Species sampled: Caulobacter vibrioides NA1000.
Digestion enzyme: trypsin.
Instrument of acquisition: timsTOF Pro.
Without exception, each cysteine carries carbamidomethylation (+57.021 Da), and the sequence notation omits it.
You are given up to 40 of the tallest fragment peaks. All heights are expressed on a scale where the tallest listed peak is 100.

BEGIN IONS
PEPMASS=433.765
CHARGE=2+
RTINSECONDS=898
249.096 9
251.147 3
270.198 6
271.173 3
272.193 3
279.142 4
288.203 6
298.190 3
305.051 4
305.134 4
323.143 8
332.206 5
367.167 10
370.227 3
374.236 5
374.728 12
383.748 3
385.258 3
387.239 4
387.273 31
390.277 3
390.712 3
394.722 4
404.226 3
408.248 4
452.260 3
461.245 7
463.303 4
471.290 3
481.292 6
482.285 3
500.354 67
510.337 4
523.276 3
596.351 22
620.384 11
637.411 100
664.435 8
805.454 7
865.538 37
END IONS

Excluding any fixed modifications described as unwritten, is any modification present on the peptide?
None.

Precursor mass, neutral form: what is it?
That works out to 865.515 Da: (m/z − 1.00728) × 2.

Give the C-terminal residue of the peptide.
It is arginine (R).

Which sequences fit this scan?
  TQHIVLR | near certain

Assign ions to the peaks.
271.173 [y2-NH3+], 288.203 [y2+], 367.167 [b3+], 374.728 [y6-NH3++], 387.273 [y3+], 463.303 [HIVL internal], 500.354 [y4+], 620.384 [y5-NH3+], 637.411 [y5+]

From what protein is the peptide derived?
2'-5' RNA ligase family protein (CCNA_01713, A0A0H3C8S8), residues 181 to 187.

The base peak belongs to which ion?
Peak at m/z 637.411, assigned y5+: the last 5 residues (HIVLR), charge 1+.

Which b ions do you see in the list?
b3.

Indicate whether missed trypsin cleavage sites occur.
There are none.